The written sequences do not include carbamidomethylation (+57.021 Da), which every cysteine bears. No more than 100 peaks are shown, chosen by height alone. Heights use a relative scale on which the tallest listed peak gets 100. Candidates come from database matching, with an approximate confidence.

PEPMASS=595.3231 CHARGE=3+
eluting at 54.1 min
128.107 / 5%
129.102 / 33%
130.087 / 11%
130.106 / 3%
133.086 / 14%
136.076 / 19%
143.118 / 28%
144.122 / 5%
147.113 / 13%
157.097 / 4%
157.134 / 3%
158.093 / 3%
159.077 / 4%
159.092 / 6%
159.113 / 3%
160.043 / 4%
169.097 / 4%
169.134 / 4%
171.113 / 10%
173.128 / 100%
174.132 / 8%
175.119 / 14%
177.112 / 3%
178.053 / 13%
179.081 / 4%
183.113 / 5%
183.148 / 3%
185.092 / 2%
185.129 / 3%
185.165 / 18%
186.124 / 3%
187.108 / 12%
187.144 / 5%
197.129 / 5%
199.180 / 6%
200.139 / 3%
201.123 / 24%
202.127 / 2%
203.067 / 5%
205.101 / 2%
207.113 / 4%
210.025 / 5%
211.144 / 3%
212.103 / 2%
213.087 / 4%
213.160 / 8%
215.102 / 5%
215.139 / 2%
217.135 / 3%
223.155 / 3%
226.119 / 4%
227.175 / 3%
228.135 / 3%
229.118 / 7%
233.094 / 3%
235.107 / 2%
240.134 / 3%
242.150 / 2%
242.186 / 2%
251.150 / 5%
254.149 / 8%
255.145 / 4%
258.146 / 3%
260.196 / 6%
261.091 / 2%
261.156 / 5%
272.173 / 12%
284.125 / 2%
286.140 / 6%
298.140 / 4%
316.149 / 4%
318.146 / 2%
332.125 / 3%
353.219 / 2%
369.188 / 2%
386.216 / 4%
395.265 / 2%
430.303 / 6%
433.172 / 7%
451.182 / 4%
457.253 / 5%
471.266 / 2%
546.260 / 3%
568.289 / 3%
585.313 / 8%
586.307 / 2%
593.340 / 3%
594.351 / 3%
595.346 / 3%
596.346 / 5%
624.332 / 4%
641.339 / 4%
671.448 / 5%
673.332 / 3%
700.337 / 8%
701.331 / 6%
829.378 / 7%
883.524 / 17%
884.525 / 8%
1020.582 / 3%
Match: SLDSFTLHPDAAVGLLK
Reliability: 99%
Could also be: n/a
Modifications: none
Elemental formula: C81H130N20O25
Mass error: -2.3 ppm
Cleavages seen: 9 of 16
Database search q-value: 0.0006
Residues whose order the peaks leave open: S1-L2, S4-L7, P9-D10, A11-V13
Ions assigned: y1-H2O 129.102; y1-NH3 130.087; y1-H2O M+1 130.106; y1 147.113; a2 173.128; a2 M+1 174.132; b2-H2O 183.113; y3++ 187.144; b2 201.123; b2 M+1 202.127; int(AVG) 228.135; int(AAV) 242.150; y2-H2O 242.186; y2 260.196; int(PDA) 284.125; b3-H2O 298.140; b3 316.149; y4 430.303; int(DSFT) 451.182; y7 671.448; y9 883.524; y9 M+1 884.525; y10 1020.582
Probably co-isolated: VIASLLQTMEDQANPR, charge 3, m/z 595.98; its peaks: y1 175.119; b2 213.160; y2 272.173; y3 386.216; y4 457.253; y5 585.313; y6 700.337; y7 829.378

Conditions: Organism(s): Xenopus laevis. Recorded for this sample: material: oocyte lysate, cross-linked, size-exclusion void-volume fractions; time: stage II oocyte. Protein digestion was performed with trypsin. The mass spectrometer used for acquisition was Q Exactive.